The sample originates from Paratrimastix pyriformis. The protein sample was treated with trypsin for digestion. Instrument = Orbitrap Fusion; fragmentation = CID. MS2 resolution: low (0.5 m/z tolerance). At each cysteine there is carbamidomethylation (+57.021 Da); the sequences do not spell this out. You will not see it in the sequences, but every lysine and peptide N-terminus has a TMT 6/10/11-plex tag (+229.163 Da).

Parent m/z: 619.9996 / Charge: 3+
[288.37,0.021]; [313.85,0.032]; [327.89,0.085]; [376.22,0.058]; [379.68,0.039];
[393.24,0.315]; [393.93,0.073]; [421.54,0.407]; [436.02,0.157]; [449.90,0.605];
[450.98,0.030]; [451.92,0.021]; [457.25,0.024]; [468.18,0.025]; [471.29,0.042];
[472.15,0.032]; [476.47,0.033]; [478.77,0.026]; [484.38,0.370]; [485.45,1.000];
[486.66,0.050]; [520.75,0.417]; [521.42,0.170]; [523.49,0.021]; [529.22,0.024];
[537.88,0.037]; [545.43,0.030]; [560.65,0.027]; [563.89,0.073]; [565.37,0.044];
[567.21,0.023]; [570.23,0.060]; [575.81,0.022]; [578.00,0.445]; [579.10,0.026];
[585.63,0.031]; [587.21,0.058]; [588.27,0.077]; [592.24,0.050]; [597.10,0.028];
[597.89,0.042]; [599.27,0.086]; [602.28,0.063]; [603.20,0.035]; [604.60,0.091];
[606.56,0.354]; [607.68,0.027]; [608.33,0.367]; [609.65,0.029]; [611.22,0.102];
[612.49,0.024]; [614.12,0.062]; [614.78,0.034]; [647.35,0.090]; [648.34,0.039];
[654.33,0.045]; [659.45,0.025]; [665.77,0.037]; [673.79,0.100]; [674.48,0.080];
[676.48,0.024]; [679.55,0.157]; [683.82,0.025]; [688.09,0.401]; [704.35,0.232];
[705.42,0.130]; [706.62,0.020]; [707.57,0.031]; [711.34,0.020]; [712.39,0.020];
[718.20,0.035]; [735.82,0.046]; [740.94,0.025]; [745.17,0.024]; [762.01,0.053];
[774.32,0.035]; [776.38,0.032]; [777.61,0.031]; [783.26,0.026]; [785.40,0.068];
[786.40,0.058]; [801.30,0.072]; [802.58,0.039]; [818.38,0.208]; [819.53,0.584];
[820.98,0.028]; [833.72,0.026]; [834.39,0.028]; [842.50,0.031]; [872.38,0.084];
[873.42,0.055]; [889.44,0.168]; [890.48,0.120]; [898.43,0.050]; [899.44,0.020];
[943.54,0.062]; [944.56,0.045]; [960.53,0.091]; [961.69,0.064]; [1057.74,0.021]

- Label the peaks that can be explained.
  484.38 -> y4 | 647.35 -> y5 +Y | 704.35 -> y6 +G | 818.38 -> y7 +N | 889.44 -> y8 +A | 960.53 -> y9 +A | 468.18 -> b2 +TH | 654.33 -> b4 +GE | 327.89 -> b4(2+) | 785.40 -> b5 +M | 393.24 -> b5(2+) | 898.43 -> b6 +L | 449.90 -> b6(2+) | 485.45 -> b7(2+) +A | 520.75 -> b8(2+) +A | 578.00 -> b9(2+) +N | 606.56 -> b10(2+) +G | 688.09 -> b11(2+) +Y | 872.38 -> y8-NH3 | 648.34 -> y5+i | 705.42 -> y6+i | 873.42 -> y8-NH3+i | 890.48 -> y8+i | 899.44 -> b6+i | 961.69 -> y9+i

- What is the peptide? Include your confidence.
  1) THGEMLAANGYPVLR | very strong

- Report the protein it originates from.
  Hydroxylamine reductase (PAPYR_368, A0ABQ8UW65), residues 258 to 272 (other genes whose proteins hold it: 2).

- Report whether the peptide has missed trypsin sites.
  No missed sites.

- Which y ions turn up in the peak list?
  y4, y5, y6, y7, y8 and y9.